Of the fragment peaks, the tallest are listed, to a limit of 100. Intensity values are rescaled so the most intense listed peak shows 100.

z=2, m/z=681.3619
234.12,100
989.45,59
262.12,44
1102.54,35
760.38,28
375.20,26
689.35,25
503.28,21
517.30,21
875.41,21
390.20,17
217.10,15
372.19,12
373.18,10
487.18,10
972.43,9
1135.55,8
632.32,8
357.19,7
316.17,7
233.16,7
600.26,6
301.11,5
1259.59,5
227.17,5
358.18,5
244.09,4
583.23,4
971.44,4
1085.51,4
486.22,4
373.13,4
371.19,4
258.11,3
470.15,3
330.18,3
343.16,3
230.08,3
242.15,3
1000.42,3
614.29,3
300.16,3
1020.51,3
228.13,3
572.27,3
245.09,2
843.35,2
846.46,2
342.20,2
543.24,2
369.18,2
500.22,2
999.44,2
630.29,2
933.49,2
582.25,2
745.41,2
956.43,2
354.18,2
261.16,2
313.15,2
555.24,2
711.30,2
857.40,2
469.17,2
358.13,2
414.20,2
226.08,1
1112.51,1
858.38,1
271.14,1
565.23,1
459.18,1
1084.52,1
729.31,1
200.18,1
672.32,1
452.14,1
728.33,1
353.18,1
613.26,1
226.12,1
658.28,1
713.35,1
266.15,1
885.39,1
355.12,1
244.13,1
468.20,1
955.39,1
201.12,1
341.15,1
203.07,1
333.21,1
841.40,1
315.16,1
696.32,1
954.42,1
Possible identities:
  LIDSSTIDPSVSK, 90%
PTMs: none | Elemental formula: C58H100N14O23 | Precursor error: +0.5 ppm | Share of listed intensity explained: 8% | Backbone bonds with an ion: 8 of 12 | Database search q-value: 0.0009 | Organism: Rattus norvegicus | Observed mass: 1360.709 Da | Cleavage: one end was not made by the enzyme
Interpreted peaks:
y3: 333.21
b3: 342.20
y5: 517.30
y6: 632.32
y7: 745.41
y8: 846.46
y9: 933.49
y10: 1020.51
y11: 1135.55

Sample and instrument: The biological material was derived from Rattus norvegicus. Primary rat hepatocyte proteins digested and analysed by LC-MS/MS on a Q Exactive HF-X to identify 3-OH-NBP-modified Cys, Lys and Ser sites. Proteins were cut into peptides with trypsin. Note that the instrument was Q Exactive HF-X.